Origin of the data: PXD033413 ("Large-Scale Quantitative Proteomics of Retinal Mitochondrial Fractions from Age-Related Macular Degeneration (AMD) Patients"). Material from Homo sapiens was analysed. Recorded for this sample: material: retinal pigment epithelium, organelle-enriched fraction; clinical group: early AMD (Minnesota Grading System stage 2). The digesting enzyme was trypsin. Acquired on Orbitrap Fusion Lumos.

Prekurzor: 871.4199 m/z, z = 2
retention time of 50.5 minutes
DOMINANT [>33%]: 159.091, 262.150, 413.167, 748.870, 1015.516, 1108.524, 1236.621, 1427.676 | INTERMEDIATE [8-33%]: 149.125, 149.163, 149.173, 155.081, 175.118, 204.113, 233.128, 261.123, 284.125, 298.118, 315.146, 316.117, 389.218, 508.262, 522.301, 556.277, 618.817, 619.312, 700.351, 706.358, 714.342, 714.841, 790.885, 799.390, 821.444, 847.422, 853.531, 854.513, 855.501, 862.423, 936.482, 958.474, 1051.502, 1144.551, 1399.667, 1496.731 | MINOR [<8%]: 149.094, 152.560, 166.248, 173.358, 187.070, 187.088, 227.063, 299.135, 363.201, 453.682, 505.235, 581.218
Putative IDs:
1. GSTPYKGDDEGIFISR - 0.99
PTMs: none
Theoretical neutral mass: 1740.8319 Da
Cleavages seen: 11 of 15
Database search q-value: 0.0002
Protein match: Protein scribble homolog (SCRIB, Q14160)
Location: 747-762
Observed mass: 1740.825 Da
Order not shown by the fragments: G1-S2, E10-I12, F13-I14
Peak identities: {"y10": 1108.524, "y2": 262.150, "y13^2": 748.870, "y11": 1236.621, "y7": 821.444, "y1": 175.118, "y13": 1496.731, "y8": 936.482, "y9": 1051.502, "y12": 1399.667, "PYK internal": 389.218, "y11^2": 618.817, "y4": 522.301, "parent-H2O^2": 862.423, "y12^2": 700.351, "y14^2": 799.390, "y14-NH3^2": 790.885}
Probably mixed in: WQPGEEPAGSVVQDSR, charge 2, m/z 871.41; its peaks: b2 315.146, y4 505.235, y8 847.422, y10 1015.516, y11 1144.551, y14 1427.676